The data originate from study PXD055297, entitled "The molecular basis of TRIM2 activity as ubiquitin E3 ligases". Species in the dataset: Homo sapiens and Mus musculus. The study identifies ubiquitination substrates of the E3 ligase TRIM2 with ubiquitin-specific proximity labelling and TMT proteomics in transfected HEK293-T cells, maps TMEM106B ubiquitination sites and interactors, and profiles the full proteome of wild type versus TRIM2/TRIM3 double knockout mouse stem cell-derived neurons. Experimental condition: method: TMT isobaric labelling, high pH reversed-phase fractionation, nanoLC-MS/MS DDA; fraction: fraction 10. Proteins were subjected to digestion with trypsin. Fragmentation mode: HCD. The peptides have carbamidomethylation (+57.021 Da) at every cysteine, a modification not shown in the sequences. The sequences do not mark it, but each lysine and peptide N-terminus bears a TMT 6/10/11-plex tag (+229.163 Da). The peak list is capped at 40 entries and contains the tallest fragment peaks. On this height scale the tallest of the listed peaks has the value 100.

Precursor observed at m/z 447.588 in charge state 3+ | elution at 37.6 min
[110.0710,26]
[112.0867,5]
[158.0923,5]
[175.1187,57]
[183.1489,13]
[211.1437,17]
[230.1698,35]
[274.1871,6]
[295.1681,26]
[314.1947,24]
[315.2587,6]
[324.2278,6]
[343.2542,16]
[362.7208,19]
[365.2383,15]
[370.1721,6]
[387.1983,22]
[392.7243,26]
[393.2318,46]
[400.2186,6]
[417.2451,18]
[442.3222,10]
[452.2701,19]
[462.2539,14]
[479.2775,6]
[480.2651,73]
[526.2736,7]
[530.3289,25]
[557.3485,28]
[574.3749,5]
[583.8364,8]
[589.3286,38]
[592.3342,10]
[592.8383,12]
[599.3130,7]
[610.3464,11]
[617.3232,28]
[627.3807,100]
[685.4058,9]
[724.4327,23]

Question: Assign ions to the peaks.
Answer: [(175.1187, "y1 +R"), (417.2451, "y3 +LE"), (530.3289, "y4 +L"), (627.3807, "y5 +P"), (314.1947, "y5++"), (724.4327, "y6 +P"), (362.7208, "y6++"), (393.2318, "b1 +Y"), (480.2651, "b2 +S"), (617.3232, "b3 +H"), (158.0923, "y1-NH3"), (400.2186, "y3-NH3"), (462.2539, "b2-H2O"), (599.3130, "b3-H2O"), (365.2383, "a1"), (452.2701, "a2"), (589.3286, "a3"), (183.1489, "internal-PL-CO"), (211.1437, "internal-PL"), (324.2278, "internal-PLL"), (110.0710, "Imm-H"), (112.0867, "Imm-R-NH3"), (230.1698, "tag ion")]

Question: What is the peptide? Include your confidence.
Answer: YSHPPLLER
Est. probability: 0.99

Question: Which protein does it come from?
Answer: CAAX prenyl protease 1 homolog (ZMPSTE24, O75844, Homo sapiens), residues 457 to 465 (not unique: other genes encoding it, 1).

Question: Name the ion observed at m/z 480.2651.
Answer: The ion b2 accounts for m/z 480.2651: the first 2 residues (YS), charge 1+.